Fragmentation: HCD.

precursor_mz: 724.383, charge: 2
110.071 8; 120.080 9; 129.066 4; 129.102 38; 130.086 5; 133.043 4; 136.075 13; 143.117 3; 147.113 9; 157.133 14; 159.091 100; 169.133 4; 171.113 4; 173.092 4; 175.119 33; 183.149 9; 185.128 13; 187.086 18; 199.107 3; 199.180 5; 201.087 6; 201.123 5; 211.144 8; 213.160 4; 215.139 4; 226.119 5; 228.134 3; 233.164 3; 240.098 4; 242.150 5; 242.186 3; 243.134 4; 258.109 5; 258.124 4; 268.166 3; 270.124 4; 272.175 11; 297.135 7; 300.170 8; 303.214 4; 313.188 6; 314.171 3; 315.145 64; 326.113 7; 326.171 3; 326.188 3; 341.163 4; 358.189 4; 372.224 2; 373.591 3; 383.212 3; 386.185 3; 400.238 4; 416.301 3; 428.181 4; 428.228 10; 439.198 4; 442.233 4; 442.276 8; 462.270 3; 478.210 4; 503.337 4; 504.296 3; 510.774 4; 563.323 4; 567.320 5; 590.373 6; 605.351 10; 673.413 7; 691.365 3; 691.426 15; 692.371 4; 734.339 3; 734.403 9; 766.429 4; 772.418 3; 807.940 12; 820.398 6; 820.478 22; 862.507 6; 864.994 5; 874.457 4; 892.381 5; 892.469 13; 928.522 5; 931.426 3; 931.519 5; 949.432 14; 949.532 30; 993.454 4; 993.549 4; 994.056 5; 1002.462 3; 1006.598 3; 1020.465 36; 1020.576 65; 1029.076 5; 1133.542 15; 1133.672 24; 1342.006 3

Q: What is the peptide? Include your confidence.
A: GAWLAEETSSLRK
Confidence: secure

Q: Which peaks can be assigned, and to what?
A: W immonium at 159.091; b3 at 315.145; y1-H2O at 129.102; b4 at 428.228; y1 at 147.113; b3-H2O at 297.135; y5 at 590.373; y10(2+) at 567.320; y1-NH3 at 130.086; y2 at 303.214; y9(2+) at 510.774; a4 at 400.238; b2 at 129.066; y4 at 503.337; internal-LAE at 314.171; y3 at 416.301